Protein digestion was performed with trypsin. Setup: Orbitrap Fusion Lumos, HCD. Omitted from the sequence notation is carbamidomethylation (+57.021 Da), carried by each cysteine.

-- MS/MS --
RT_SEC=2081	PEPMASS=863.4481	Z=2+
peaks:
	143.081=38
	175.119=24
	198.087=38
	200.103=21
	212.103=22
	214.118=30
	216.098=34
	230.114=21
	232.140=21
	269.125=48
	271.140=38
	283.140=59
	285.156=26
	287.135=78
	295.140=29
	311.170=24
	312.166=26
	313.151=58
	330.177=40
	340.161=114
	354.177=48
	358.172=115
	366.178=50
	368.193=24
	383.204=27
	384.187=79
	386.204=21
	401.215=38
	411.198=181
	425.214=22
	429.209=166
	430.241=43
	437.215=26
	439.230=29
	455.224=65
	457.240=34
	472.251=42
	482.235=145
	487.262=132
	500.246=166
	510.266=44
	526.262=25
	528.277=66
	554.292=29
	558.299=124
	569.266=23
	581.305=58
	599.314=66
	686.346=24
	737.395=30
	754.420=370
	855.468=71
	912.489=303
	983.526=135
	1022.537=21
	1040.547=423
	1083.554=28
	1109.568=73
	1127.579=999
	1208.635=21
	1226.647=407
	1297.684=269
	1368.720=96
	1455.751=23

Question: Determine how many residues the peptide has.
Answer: A total of 21 residues.

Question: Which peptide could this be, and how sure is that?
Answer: AAAGSAAVSGAGTPVAGPTGR - 99%

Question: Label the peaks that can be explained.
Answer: 143.081 (b2), 175.119 (y1), 198.087 (int(AGS-H2O)), 200.103 (int(AAG)), 212.103 (int(SAA-H2O)), 214.118 (b3), 216.098 (int(AGS)), 230.114 (int(SAA)), 232.140 (y2), 271.140 (b4), 287.135 (int(AAGS)), 313.151 (int(GPTG)), 330.177 (a5), 340.161 (b5-H2O), 358.172 (b5), 401.215 (a6), 411.198 (b6-H2O), 429.209 (b6), 430.241 (y4), 472.251 (a7), 482.235 (b7-H2O), 487.262 (y5), 500.246 (b7), 558.299 (y6), 581.305 (b8-H2O), 599.314 (b8), 686.346 (b9), 737.395 (y8-NH3), 754.420 (y8), 855.468 (y9), 912.489 (y10), 983.526 (y11), 1022.537 (y12-H2O), 1040.547 (y12), 1109.568 (y13-H2O), 1127.579 (y13), 1208.635 (y14-H2O), 1226.647 (y14), 1297.684 (y15), 1368.720 (y16), 1455.751 (y17)

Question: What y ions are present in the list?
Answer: y1, y2, y4, y5, y6, y8, y9, y10, y11, y12, y13, y14, y15, y16 and y17.

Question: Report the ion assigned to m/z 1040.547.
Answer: Assignment for m/z 1040.547: y12, i.e. the last 12 residues (GAGTPVAGPTGR), charge 1+.

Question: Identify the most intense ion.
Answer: For m/z 1127.579, the assignment is y13: the last 13 residues (SGAGTPVAGPTGR), charge 1+.

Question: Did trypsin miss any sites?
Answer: No missed cleavages.